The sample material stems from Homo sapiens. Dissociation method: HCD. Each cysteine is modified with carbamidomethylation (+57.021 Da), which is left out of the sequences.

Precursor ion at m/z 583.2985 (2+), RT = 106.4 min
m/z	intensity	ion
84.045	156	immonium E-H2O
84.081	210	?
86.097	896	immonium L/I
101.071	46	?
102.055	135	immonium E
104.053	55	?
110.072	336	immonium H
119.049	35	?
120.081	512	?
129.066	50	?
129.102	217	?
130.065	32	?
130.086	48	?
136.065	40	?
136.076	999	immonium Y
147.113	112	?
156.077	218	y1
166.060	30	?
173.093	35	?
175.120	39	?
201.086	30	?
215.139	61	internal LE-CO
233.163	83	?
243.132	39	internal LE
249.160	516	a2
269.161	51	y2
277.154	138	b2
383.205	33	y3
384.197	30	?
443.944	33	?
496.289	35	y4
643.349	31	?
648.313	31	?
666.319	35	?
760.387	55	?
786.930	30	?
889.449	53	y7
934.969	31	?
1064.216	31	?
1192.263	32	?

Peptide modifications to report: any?
The answer is no.

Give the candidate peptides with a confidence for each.
YLETYLNLH, almost certain

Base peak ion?
For m/z 136.076, the assignment is immonium Y: the immonium ion of tyrosine.

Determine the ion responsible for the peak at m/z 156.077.
The peak at m/z 156.077 is assigned to y1, which represents the last residue (H), charge 1+.